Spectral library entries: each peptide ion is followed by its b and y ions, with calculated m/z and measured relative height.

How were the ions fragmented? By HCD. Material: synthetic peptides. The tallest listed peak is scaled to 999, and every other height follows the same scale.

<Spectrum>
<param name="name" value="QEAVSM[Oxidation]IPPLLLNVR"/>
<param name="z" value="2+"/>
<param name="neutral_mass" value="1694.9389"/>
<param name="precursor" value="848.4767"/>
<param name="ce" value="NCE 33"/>
<ms2>
  <peak mz="1438.845" intensity="22" annotation="y13"/>
  <peak mz="1367.808" intensity="38" annotation="y12"/>
  <peak mz="1268.740" intensity="132" annotation="y11"/>
  <peak mz="1181.708" intensity="30" annotation="y10"/>
  <peak mz="1034.672" intensity="121" annotation="y9"/>
  <peak mz="921.588" intensity="999" annotation="y8"/>
  <peak mz="824.535" intensity="75" annotation="y7"/>
  <peak mz="775.365" intensity="11" annotation="b7"/>
  <peak mz="662.281" intensity="18" annotation="b6"/>
  <peak mz="614.398" intensity="29" annotation="y5"/>
  <peak mz="515.246" intensity="6" annotation="b5"/>
  <peak mz="501.314" intensity="23" annotation="y4"/>
  <peak mz="461.298" intensity="58" annotation="y8++"/>
  <peak mz="428.214" intensity="30" annotation="b4"/>
  <peak mz="412.771" intensity="13" annotation="y7++"/>
  <peak mz="388.230" intensity="21" annotation="y3"/>
  <peak mz="329.146" intensity="161" annotation="b3"/>
  <peak mz="274.187" intensity="9" annotation="y2"/>
  <peak mz="258.108" intensity="88" annotation="b2"/>
  <peak mz="175.119" intensity="40" annotation="y1"/>
</ms2>
</Spectrum>

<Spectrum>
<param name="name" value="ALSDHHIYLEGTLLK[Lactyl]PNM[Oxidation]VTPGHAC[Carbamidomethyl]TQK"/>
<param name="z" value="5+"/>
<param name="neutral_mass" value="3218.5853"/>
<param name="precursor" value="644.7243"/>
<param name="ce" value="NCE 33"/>
<ms2>
  <peak mz="1563.817" intensity="106" annotation="b14"/>
  <peak mz="1450.733" intensity="97" annotation="b13"/>
  <peak mz="1337.648" intensity="155" annotation="b12"/>
  <peak mz="1238.631" intensity="25" annotation="b22++"/>
  <peak mz="1236.601" intensity="109" annotation="b11"/>
  <peak mz="1179.579" intensity="195" annotation="b10"/>
  <peak mz="1050.537" intensity="303" annotation="b9"/>
  <peak mz="937.453" intensity="353" annotation="b8"/>
  <peak mz="882.470" intensity="20" annotation="b15++"/>
  <peak mz="801.367" intensity="125" annotation="y7"/>
  <peak mz="782.412" intensity="221" annotation="b14++"/>
  <peak mz="774.389" intensity="378" annotation="b7"/>
  <peak mz="725.870" intensity="392" annotation="b13++"/>
  <peak mz="669.328" intensity="999" annotation="b12++"/>
  <peak mz="618.804" intensity="540" annotation="b11++"/>
  <peak mz="607.287" intensity="39" annotation="y5"/>
  <peak mz="590.293" intensity="585" annotation="b10++"/>
  <peak mz="536.250" intensity="13" annotation="y4"/>
  <peak mz="525.772" intensity="287" annotation="b9++"/>
  <peak mz="469.230" intensity="243" annotation="b8++"/>
  <peak mz="401.187" intensity="77" annotation="y7++"/>
  <peak mz="387.698" intensity="44" annotation="b7++"/>
  <peak mz="376.219" intensity="79" annotation="y3"/>
  <peak mz="313.156" intensity="9" annotation="b8+++"/>
  <peak mz="275.171" intensity="56" annotation="y2"/>
  <peak mz="272.160" intensity="52" annotation="b3"/>
  <peak mz="185.128" intensity="105" annotation="b2"/>
  <peak mz="147.113" intensity="114" annotation="y1"/>
</ms2>
</Spectrum>

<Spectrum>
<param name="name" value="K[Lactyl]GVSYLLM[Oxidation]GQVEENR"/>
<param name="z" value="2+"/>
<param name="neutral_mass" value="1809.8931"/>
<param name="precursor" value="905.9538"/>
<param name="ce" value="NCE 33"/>
<ms2>
  <peak mz="980.512" intensity="33" annotation="b8"/>
  <peak mz="646.315" intensity="999" annotation="y5"/>
  <peak mz="418.204" intensity="248" annotation="y3"/>
  <peak mz="357.213" intensity="10" annotation="b3"/>
  <peak mz="289.162" intensity="432" annotation="y2"/>
  <peak mz="258.145" intensity="35" annotation="b2"/>
  <peak mz="175.119" intensity="155" annotation="y1"/>
</ms2>
</Spectrum>